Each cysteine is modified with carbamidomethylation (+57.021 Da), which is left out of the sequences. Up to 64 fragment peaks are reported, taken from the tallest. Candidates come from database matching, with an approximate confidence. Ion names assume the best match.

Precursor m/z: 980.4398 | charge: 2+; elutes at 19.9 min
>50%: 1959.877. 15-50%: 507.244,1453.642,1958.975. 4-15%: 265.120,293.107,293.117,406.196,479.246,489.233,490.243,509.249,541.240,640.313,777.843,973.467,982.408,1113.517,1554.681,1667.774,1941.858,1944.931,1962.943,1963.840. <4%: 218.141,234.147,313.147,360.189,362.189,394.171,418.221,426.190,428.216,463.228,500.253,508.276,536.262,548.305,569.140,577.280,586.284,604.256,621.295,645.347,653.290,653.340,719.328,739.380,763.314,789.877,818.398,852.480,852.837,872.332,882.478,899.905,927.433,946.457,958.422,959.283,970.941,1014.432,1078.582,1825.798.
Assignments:
234.147	y2 +SK
394.171	y3 +C
541.240	y4 +F
640.313	y5 +V
739.380	y6 +V
1014.432	y8 +DC
1113.517	y9 +V
621.295	y10²⁺ +Q
1453.642	y12 +PD
1554.681	y13 +T
777.843	y13²⁺
1667.774	y14 +L
293.117	b2 +YE
406.196	b3 +L
507.244	b4 +T
719.328	b6 +PD
946.457	b8 +QV
489.233	b4-H2O
586.284	b5-H2O
265.120	a2
479.246	a4
1959.877	parent
Candidate peptides:
  YELTPDQVDCVVFCSK - very high, 99%
Modifications: only the fixed ones
Chemical formula: C85H130N20O29S2
Matched intensity: 62%
Protein match: DUF1848 domain-containing protein (Amuc_1315, B2URQ4)
Residues: 42-57
Order not shown by the fragments: Y1-E2, P5-D6, D9-C10, S15-K16

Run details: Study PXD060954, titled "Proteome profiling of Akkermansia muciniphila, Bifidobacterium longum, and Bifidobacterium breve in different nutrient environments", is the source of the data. The sample was sourced from Akkermansia muciniphila ATCC BAA-835. The peptides result from digestion with trypsin. The instrument in this experiment was timsTOF Pro.